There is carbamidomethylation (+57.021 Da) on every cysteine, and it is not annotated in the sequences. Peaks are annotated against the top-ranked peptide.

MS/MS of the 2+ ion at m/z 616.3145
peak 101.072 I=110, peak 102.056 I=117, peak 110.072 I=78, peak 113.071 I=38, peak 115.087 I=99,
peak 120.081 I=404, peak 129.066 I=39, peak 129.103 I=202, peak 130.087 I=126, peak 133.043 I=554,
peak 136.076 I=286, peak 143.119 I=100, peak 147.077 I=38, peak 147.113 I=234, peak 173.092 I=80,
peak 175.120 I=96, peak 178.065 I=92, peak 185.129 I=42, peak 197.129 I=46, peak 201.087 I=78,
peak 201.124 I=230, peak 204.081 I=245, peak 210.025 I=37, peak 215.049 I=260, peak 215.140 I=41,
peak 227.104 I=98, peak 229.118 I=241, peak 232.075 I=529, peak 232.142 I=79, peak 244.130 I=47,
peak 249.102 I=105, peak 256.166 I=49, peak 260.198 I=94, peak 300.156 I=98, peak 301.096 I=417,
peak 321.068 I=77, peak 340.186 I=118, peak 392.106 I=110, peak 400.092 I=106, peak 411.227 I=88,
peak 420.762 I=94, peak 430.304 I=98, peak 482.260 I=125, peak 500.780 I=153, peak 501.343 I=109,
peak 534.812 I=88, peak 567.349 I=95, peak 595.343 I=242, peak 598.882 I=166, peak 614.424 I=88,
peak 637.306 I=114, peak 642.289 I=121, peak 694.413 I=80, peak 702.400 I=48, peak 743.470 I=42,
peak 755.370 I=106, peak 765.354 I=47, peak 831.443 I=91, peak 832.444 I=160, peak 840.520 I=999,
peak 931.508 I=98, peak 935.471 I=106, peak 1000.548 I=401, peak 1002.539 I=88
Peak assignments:
ion	m/z
y1 +K	147.113
y4 +ALV	430.304
y5 +A	501.343
y6 +L	614.424
y7 +E	743.470
y8 +P	840.520
y8^2	420.762
y9 +C	1000.548
y9^2	500.780
b2 +AC	232.075
b3 +C	392.106
y1-H2O	129.103
y1-NH3	130.087
a2	204.081
internal LAA	256.166
internal PEL	340.186
internal PELA	411.227
internal PELAA	482.260
internal PELAAL	595.343
immonium E	102.056
immonium C(cam)	133.043
Likeliest peptide: ACCPELAALVK
How sure: 0.99
Formula: C52H90N14O16S2 | Theoretical neutral mass: 1230.6101 Da | Precursor mass error: +3.6 ppm | Matched intensity: 49% | Backbone bonds with an ion: 7 of 10 | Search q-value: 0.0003 | Order not shown by the fragments: A1-C2, A8-V10

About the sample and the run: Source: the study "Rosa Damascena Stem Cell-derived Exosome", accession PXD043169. Sample species: Rosa x damascena. Proteins lysed in SDS buffer by boiling, quantified by BCA, 20 µg separated by 12% SDS-PAGE, gel sliced into molecular-weight fractions, reduced, alkylated, in-gel trypsin digested, peptides extracted; LC-MS/MS on Q Exactive. Sample conditions: material: stem cell-derived exosome; extract: SDS-PAGE in-gel tryptic digest. The enzyme used for digestion was trypsin. Analysis was carried out on Q Exactive.